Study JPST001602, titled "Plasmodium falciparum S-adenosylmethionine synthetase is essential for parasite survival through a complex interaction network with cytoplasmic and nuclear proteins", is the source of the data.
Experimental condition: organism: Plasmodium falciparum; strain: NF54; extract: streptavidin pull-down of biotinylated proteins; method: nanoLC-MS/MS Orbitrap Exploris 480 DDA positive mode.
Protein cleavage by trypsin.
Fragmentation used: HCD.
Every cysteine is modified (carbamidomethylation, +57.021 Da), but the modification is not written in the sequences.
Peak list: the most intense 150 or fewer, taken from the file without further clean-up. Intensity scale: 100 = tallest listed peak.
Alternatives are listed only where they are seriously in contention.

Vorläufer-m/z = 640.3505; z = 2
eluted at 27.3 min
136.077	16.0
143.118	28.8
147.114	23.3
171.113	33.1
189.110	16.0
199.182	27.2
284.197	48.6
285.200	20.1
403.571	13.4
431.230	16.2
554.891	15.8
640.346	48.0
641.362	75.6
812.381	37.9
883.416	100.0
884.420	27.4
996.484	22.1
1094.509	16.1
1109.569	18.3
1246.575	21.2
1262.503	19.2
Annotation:
* 147.114 = y1
* 812.381 = y7
* 883.416 = y8
* 171.113 = b2
* 284.197 = b3
* 143.118 = a2
* 640.346 = parent++
* 136.077 = imm. Y
* 285.200 = b3 isotope
* 884.420 = y8 isotope
Top hit: GILIATYEQGSK
Match probability: 90%
Precursor error: +3.5 ppm
Backbone bonds with an ion: 5 of 11